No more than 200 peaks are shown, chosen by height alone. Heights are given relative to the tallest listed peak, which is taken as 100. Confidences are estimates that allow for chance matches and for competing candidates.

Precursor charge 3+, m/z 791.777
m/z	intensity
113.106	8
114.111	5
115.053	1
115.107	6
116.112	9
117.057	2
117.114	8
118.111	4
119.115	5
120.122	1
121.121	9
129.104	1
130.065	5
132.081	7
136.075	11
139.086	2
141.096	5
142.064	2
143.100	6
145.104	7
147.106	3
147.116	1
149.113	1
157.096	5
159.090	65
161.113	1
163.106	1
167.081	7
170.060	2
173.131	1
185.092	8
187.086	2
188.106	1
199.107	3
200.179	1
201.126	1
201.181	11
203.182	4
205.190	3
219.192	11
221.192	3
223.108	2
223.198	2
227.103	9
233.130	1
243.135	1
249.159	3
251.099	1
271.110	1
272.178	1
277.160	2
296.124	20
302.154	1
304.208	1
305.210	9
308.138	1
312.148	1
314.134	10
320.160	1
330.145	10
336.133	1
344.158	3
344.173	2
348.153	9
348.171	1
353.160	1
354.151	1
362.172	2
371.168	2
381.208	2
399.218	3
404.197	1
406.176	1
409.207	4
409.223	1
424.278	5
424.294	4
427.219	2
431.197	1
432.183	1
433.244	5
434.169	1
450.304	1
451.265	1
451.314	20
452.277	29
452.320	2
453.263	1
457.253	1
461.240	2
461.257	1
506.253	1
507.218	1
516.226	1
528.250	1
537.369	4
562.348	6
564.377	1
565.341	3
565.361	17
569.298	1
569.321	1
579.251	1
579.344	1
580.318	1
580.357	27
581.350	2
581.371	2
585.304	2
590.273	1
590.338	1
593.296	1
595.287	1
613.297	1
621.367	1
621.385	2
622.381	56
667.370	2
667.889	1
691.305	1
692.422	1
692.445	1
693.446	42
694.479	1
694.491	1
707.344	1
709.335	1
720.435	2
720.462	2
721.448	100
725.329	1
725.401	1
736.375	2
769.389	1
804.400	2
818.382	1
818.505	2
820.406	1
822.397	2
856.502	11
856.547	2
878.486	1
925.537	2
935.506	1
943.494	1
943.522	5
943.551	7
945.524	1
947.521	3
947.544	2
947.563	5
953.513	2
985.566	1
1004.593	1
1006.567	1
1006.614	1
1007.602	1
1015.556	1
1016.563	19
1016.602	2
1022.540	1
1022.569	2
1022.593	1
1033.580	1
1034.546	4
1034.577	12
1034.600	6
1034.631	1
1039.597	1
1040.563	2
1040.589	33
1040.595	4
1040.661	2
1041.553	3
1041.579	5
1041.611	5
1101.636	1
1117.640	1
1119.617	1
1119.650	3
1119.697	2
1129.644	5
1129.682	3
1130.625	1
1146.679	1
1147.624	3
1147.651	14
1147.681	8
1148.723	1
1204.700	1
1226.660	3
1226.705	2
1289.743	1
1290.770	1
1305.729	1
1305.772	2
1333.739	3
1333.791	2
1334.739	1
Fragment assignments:
| m/z | ion |
|---|---|
| 451.314 | y1 |
| 580.357 | y2 |
| 693.446 | y3 |
| 856.502 | y4 |
| 943.551 | y5 |
| 1040.595 | y6 |
| 1226.660 | y7 |
| 452.277 | b1 |
| 565.361 | b2 |
| 622.381 | b3 |
| 721.448 | b4 |
| 818.505 | b5 |
| 947.544 | b6 |
| 1034.577 | b7 |
| 1147.651 | b8 |
| 1333.739 | b9 |
| 562.348 | y2-H2O |
| 925.537 | y5-H2O |
| 1022.569 | y6-H2O |
| 1016.563 | b7-H2O |
| 1129.644 | b8-H2O |
| 424.278 | a1 |
| 537.369 | a2 |
| 157.096 | internal GV |
| 167.081 | internal PS-H2O |
| 185.092 | internal PS |
| 199.107 | internal PE-CO |
| 223.108 | internal SY-CO |
| 227.103 | internal PE |
| 251.099 | internal SY |
| 296.124 | internal PES-H2O |
| 314.134 | internal PES |
| 330.145 | internal PSY-H2O |
| 348.153 | internal PSY |
| 353.160 | internal WPS-H2O |
| 371.168 | internal WPS |
| 427.219 | internal PESL |
| 461.240 | internal PSYI |
| 613.297 | internal PESLW |
| 136.075 | immonium Y |
| 159.090 | immonium W |
| 305.210 | whole tag |
| 113.106 | reporter ion |
| 114.111 | reporter ion |
| 115.107 | reporter ion |
| 116.112 | reporter ion |
| 117.114 | reporter ion |
| 118.111 | reporter ion |
| 119.115 | reporter ion |
| 120.122 | reporter ion |
| 121.121 | reporter ion |
| 452.320 | y1 isotope |
| 1334.739 | b9 isotope |
Peptide candidates:
- (itraq8)-FIGVPESLWPSYIEK(itraq8) 0.99
Modified residues: an iTRAQ 8-plex tag on the N-terminus and an iTRAQ 8-plex tag on K15; Share of listed intensity explained: 67%; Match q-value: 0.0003

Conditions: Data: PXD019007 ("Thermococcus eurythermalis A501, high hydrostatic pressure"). The sample originates from Thermococcus eurythermalis. Experimental condition: strain: A501; material: cells; medium: Thermococcales rich medium; genome: CP008887-CP008888. Enzyme used for proteolysis: trypsin. MS used: TripleTOF 5600.